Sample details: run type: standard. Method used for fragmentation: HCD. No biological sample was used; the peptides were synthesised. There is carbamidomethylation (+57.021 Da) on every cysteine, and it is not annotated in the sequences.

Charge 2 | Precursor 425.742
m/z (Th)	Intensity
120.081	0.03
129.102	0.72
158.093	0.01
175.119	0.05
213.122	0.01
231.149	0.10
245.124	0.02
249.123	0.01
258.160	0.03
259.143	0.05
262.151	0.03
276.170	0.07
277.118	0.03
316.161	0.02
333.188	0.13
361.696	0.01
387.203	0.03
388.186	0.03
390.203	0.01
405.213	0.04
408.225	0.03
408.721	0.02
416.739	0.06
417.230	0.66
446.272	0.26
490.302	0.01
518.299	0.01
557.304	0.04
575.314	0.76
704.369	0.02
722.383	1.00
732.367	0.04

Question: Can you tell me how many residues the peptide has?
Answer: A total of 7 residues.

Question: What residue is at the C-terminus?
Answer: It is arginine (R).

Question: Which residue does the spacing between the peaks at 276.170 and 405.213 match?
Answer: The gap amounts to 129.043; the matching residue is glutamate (E) at residue mass 129.043.

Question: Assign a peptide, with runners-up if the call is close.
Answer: KFEIASR
Certainty: 99%

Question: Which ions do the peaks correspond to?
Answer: 120.081: imm F, 158.093: y1-NH3, 175.119: y1, 245.124: y2-NH3, 249.123: int. FE-CO, 258.160: b2-H2O, 259.143: b2-NH3, 262.151: y2, 276.170: b2, 277.118: int. FE, 316.161: y3-NH3, 333.188: y3, 361.696: y6^2, 387.203: b3-H2O, 388.186: b3-NH3, 390.203: int. FEI, 405.213: b3, 416.739: precursor-H2O^2, 417.230: precursor-NH3^2, 446.272: y4, 490.302: a4, 518.299: b4, 557.304: y5-H2O, 575.314: y5, 704.369: y6-H2O, 722.383: y6